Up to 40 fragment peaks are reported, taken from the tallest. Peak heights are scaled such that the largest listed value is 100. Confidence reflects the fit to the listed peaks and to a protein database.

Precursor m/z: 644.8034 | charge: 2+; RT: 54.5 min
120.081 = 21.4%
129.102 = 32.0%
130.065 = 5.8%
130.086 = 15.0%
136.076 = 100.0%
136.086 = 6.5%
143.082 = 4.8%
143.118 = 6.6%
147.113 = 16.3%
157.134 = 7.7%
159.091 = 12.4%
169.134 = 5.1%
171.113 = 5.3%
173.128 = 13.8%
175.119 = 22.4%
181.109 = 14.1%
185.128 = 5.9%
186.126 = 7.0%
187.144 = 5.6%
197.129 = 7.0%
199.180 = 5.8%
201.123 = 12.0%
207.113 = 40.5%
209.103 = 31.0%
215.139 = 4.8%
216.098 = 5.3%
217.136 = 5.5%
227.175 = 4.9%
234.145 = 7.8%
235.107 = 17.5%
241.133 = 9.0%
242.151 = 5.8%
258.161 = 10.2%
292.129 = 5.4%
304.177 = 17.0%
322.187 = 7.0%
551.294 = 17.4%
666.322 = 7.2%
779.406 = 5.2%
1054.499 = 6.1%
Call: YAGSMIDYNVR (confidence 0.99)
Mods: none; Error: +0.4 ppm; Matched intensity: 42%; Cleavages seen: 6 of 10; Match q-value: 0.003; Neutral mass: 1287.592 Da
Marked peaks: 136.076 [Imm-Y] | 175.119 [y1] | 207.113 [a2] | 216.098 [int. AGS] | 235.107 [b2] | 292.129 [b3] | 551.294 [y4] | 666.322 [y5] | 779.406 [y6] | 1054.499 [y9]

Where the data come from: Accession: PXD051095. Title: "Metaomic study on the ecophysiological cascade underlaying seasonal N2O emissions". Proteolysis: trypsin. Instrument: Q Exactive Plus; fragmentation: HCD.